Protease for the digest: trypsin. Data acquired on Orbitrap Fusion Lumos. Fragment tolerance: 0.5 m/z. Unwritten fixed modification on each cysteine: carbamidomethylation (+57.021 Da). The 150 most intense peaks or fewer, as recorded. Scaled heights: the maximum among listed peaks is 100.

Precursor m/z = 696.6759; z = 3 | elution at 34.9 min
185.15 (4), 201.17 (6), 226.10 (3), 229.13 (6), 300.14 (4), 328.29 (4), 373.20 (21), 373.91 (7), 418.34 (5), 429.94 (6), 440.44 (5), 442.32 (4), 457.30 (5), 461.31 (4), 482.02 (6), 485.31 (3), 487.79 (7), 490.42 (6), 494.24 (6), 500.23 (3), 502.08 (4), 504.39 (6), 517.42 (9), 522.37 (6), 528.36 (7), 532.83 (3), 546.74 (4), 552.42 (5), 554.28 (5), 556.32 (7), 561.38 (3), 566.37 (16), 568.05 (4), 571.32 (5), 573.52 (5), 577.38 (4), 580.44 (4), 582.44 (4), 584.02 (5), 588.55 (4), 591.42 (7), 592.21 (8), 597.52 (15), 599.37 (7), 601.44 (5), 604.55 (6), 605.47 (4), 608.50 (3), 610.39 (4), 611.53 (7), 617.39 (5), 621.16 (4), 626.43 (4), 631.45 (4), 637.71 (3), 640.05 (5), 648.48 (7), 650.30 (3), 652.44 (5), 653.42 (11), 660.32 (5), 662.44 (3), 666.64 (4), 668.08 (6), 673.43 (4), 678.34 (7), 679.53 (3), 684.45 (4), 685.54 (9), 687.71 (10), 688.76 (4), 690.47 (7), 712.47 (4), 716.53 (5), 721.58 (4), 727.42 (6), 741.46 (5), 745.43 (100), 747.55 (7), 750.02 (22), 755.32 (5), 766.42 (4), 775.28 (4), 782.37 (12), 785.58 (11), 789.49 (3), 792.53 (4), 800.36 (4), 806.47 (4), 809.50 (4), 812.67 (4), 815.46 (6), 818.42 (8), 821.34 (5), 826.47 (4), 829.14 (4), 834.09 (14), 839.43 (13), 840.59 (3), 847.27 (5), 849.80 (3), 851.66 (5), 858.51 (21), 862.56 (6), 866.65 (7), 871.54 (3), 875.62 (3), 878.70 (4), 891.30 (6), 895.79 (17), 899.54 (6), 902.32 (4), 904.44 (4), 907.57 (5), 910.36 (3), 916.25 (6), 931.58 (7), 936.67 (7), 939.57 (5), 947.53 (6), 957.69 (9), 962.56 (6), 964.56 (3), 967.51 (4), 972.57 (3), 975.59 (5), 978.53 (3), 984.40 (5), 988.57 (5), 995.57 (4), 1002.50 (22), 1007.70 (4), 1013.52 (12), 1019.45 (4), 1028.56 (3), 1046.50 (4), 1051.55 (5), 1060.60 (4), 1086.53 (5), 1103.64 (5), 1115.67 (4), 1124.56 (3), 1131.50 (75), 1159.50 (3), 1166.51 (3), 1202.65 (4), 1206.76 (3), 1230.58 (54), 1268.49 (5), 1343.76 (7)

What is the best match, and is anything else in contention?
ALEAHMEGYEVLPMVEAAK
Certainty: 99%

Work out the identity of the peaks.
b(2): 185.15
y(7)^2: 373.20
y(4): 418.34
y(5): 517.42
b(5): 522.37
b(10)^2: 566.37
y(6): 648.48
b(6): 653.42
y(7): 745.43
b(7): 782.37
b(8): 839.43
y(8): 858.51
y(9): 957.69
b(9): 1002.50
y(10): 1086.53
b(10): 1131.50
b(11): 1230.58
b(12): 1343.76

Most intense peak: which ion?
m/z 745.43, ion y(7), the last 7 residues (PMVEAAK), charge 1+.